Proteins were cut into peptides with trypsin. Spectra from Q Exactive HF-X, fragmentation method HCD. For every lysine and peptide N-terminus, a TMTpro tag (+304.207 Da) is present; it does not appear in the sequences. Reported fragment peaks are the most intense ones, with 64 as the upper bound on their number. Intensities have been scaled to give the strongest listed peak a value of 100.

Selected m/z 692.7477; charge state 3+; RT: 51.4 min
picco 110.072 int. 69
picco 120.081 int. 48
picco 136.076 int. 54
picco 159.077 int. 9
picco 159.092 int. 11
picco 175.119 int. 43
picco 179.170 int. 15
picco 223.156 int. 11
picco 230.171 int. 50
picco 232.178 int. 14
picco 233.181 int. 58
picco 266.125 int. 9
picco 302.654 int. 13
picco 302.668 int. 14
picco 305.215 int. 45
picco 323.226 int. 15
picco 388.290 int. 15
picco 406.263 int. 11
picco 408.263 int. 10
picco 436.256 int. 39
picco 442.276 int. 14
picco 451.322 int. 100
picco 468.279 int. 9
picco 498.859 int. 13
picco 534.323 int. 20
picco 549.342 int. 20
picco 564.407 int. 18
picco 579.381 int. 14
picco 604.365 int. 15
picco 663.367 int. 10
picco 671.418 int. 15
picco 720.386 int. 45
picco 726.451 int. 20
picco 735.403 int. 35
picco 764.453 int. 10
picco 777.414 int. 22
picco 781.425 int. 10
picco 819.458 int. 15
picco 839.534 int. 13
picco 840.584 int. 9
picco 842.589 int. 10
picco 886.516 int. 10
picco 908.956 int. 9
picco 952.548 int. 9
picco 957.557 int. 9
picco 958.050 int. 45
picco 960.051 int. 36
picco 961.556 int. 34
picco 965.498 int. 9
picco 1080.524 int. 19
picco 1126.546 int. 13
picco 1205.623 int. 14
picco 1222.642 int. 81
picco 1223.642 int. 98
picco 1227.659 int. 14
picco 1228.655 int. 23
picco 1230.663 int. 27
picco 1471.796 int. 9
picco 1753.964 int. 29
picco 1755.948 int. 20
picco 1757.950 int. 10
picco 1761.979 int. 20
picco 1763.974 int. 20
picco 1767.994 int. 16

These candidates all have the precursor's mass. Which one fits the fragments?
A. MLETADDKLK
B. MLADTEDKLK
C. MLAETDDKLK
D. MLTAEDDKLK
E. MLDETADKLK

B, peptide MLADTEDKLK. Looking at matched b and y ions, we get 8 for A, 10 for B, 8 for C, 8 for D and 8 for E.

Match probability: 99%
Assigned peaks:
305.215  cleaved tag
408.263  a1
436.256  b1
451.322  y1
498.859  y3 2+
549.342  b2
564.407  y2
671.418  y6 2+
735.403  b4
764.453  y8 2+
965.498  b6
1080.524  b7